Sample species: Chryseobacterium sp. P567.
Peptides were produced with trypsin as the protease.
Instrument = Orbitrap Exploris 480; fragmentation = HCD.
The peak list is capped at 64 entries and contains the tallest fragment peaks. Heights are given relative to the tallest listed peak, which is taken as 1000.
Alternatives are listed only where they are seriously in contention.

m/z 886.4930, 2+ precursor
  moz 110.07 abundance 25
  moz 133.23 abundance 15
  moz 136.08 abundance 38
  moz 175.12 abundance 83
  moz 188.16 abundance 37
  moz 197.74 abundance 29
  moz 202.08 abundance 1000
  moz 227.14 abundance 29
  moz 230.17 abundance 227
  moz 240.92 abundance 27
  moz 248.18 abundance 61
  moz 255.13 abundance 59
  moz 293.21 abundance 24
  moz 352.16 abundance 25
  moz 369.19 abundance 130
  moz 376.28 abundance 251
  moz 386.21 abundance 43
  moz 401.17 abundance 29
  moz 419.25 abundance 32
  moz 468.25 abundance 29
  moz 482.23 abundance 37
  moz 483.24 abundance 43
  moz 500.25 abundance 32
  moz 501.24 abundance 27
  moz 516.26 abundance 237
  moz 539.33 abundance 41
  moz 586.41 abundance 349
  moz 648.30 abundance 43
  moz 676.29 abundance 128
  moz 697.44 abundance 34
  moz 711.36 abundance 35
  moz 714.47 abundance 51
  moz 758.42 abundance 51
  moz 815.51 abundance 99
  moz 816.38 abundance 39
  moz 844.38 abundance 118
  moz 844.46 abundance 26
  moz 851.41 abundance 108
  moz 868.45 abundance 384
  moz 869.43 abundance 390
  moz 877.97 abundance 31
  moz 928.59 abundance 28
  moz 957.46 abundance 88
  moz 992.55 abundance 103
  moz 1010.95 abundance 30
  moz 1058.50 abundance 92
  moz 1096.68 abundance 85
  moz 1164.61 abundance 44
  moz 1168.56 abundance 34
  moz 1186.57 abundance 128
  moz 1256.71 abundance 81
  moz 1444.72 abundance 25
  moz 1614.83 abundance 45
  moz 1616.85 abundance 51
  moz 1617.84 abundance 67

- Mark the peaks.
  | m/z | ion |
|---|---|
| 586.41 | y3 |
| 376.28 | y1 |
| 516.26 | b4 |
| 230.17 | cleaved tag |
| 1186.57 | b10 |
| 676.29 | b5 |
| 844.38 | b7 |
| 815.51 | y5 |
| 1058.50 | b9 |
| 957.46 | b8 |
| 1096.68 | y8 |
| 1256.71 | y9 |
| 714.47 | y4 |
| 648.30 | a5 |
| 816.38 | a7 |
| 697.44 | y4-NH3 |
| 1168.56 | b10-H2O |
| 877.97 | prec-NH3²⁺ |
| 928.59 | y6 |

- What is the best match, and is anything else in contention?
  [TMT6plex]-GGGDC[Carbamidomethyl]PAITQPIK[TMT6plex]
P(correct): 99%

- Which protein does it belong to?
  Uncharacterized protein (EU348_16825, A0A411DQW5, Chryseobacterium indologenes), residues 87 to 99.

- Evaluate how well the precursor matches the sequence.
  Using the theoretical m/z of 886.4925, one obtains an error of +0.6 ppm.

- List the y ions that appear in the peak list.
  y1, y3, y4, y5, y6, y8 and y9.

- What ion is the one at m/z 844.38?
  m/z 844.38 = b7; the first 7 residues (GGGDCPA), charge 1+.